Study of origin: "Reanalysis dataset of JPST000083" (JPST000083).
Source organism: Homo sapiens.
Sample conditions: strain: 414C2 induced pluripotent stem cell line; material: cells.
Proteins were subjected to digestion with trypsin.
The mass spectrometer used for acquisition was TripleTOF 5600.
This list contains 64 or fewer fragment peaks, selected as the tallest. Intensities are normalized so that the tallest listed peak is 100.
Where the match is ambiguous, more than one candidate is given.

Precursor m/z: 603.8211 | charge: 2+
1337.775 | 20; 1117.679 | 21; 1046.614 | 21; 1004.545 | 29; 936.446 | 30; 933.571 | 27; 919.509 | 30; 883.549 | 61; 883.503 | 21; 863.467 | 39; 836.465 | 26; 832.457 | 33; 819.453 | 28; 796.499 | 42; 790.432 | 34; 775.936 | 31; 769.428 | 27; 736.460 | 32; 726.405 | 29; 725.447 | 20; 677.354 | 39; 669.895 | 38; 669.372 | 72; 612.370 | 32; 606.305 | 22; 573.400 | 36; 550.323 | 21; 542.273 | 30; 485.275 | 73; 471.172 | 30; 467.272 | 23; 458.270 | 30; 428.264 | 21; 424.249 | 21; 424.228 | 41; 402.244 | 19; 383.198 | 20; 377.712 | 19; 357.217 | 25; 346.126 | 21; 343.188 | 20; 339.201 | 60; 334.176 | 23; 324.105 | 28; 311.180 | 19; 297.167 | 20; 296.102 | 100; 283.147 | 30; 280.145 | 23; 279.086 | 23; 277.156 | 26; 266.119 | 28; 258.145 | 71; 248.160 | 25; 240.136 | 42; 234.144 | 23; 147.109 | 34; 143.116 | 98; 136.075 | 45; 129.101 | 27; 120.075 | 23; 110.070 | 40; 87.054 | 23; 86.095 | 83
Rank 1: C(+57.02)YFYLLISK
Confidence: 0.95
Molecular formula: C59H87N11O14S
Error: +10.1 ppm
Bonds covered: 4 of 8
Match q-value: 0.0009
From protein: BRCA2 and CDKN1A-interacting protein (BCCIP, Q9P287)
Position in protein: 216-224
Precursor neutral mass: 1205.628 Da
Order taken from the database: C1-Y2, S8-K9
Fragment matches: 296.102 is a2, 86.095 is imm. L/I, 136.075 is imm. Y, 573.400 is y5, 736.460 is y6, 471.172 is b3, 324.105 is b2, 129.101 is y1-H2O, 234.144 is y2